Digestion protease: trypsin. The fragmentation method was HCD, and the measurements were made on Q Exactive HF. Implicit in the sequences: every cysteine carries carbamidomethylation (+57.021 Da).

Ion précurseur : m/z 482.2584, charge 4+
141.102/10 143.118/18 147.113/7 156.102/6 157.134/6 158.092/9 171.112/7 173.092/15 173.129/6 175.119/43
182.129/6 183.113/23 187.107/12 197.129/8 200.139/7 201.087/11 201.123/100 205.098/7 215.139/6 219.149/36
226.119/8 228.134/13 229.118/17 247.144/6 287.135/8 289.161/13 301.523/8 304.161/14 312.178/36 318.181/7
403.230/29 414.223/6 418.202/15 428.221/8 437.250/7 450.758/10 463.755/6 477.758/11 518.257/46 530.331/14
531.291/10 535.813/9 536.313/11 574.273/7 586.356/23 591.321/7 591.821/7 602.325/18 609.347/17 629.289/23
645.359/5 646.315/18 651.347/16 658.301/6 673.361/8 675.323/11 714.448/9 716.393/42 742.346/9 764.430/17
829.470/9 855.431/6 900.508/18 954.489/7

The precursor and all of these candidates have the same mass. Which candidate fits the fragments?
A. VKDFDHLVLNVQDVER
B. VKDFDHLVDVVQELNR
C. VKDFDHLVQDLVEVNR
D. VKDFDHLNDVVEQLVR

Option: A; peptide: VKDFDHLVLNVQDVER.

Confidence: very high
Peak labels: 518.257 y(4), 175.119 y(1), 403.230 y(3), 629.289 y(5)-NH3, 646.315 y(5), 304.161 y(2), 477.758 b(8)++, 742.346 b(6), 158.092 y(1)-NH3, 428.221 b(7)++, 287.135 y(2)-NH3, 591.821 b(10)++ isotope, 591.321 b(10)++, 855.431 b(7)